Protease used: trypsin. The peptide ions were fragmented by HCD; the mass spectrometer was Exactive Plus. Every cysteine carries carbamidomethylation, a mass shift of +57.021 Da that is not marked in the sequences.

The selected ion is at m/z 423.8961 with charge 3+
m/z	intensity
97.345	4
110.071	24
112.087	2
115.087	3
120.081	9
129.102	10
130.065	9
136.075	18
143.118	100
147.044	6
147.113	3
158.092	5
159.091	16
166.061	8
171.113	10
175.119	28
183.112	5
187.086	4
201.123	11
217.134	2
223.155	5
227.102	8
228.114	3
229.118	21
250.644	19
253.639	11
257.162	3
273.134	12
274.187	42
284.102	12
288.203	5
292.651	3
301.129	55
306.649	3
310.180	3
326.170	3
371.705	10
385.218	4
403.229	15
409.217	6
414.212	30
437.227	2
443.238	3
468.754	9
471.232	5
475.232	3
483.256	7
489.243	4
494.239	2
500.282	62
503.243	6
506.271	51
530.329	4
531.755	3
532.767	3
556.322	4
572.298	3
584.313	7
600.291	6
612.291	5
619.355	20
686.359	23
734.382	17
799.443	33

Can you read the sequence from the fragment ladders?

The uncharged mass of the precursor at m/z 423.8961 (3+) is 1268.666 Da.

y ladder (C-terminus first), start = water + proton (19.018):
y1 175.119: +156.101 = R
y2 274.187: +99.068 = V
y3 403.229: +129.042 = E
y4 500.282: +97.053 = P
y5 686.359: +186.077 = W
y6 799.443: +113.084 = L/I
Last y ion to whole peptide (MH+): 470.23 = a stretch of undetermined residues

b ions in order from the N-terminus, measured from a proton (1.007):
b2 171.113: +170.106 = a gap that fits A + V, or G + L/I (order open)
b4 471.232: +300.119 = a gap that fits H + Y, or N + W (order open)
b5 584.313: +113.081 = L/I

Sequence with mass gaps: <gap 170.106><gap 300.119>LWPEVR. I and L are not distinguished.

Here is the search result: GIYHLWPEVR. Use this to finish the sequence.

GI accounts for the 170.106 gap (calc. 170.106).
YH accounts for the 300.119 gap (calc. 300.122).
Total: 1268.667 Da calculated, 1268.666 Da from the precursor.

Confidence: 99%
Peak labels: immonium H = 110.07; immonium R-17 = 112.09; immonium Y = 136.08; a2 = 143.12; y1-17 = 158.09; immonium W = 159.09; b2 = 171.11; y1 = 175.12; int EV-28 = 201.12; int PE = 227.10; int EV = 229.12; y4^2 = 250.64; y2-17 = 257.16; int YH-28 = 273.13; y2 = 274.19; int YH = 301.13; int PEV = 326.17; y3-18 = 385.22; y3 = 403.23; int IYH = 414.21; int HLW = 437.23; a4 = 443.24; y7^2 = 468.75; b4 = 471.23; y4-17 = 483.26; y4 = 500.28; a5 = 556.32; b5 = 584.31; int YHLW = 600.29; y5 = 686.36; y6 = 799.44